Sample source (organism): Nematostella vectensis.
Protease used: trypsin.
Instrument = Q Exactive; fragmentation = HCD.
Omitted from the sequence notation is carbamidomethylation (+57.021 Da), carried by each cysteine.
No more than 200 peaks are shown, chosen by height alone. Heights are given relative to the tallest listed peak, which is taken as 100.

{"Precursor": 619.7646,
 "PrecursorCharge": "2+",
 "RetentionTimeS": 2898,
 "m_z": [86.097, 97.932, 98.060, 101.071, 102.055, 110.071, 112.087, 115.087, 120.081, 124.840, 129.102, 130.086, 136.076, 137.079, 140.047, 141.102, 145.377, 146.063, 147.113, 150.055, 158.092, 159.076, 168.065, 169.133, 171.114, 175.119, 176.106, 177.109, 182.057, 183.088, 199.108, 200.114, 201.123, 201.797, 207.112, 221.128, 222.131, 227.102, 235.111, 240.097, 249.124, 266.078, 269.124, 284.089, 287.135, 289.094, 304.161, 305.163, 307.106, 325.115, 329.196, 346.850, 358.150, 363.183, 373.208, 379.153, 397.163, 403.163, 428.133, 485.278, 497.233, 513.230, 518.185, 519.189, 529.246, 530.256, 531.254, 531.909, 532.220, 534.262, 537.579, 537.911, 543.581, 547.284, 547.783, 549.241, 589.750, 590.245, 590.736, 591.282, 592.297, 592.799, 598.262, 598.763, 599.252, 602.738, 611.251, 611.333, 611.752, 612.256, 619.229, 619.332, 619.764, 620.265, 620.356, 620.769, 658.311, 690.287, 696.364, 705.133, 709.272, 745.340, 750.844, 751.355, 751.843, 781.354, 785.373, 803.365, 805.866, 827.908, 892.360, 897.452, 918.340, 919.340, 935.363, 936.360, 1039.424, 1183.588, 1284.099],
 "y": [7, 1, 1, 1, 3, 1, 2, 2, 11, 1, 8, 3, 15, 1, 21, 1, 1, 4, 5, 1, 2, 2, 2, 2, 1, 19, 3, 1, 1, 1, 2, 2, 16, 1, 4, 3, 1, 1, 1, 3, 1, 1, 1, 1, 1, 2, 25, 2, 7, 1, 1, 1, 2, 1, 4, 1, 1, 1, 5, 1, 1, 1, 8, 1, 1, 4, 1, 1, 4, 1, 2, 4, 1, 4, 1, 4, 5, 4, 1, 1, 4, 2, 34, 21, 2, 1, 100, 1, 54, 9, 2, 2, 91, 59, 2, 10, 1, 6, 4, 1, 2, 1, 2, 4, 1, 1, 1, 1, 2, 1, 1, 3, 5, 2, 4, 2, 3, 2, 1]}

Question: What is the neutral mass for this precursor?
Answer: Mass (neutral) 1237.515 Da, computed as (m/z − 1.00728) × 2.

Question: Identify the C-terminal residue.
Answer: Arginine, written R.

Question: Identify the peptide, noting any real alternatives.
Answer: [+43.0058]-RGYECPEER [probable, 85%]

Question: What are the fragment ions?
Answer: {"102.055": "immonium E", "112.087": "immonium R-NH3", "136.076": "immonium Y", "137.079": "immonium Y isotope", "158.092": "y1-NH3", "175.119": "y1", "199.108": "int(PE-CO)", "200.114": "b1", "227.102": "int(PE)", "287.135": "y2-NH3", "304.161": "y2", "305.163": "y2 isotope", "513.230": "y4-NH3", "530.256": "y4", "532.220": "b4-NH3", "549.241": "b4", "611.251": "precursor-NH3(2+)", "611.752": "precursor-NH3(2+) isotope", "612.256": "precursor-NH3(2+) 2nd isotope", "619.764": "precursor(2+)", "620.265": "precursor(2+) isotope", "620.769": "precursor(2+) 2nd isotope", "690.287": "y5", "709.272": "b5", "918.340": "b7-NH3", "919.340": "b7-NH3 isotope", "935.363": "b7", "936.360": "b7 isotope"}

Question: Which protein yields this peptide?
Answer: Protein DD3-3 (NEMVEDRAFT_v1g190366, A7SJ97), residues 169 to 177; it is shared, with other genes numbering 2.

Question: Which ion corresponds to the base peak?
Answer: m/z 611.251 is assigned as precursor-NH3(2+), that is, the whole peptide after loss of ammonia.

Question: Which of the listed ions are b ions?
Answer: b1, b4, b5 and b7.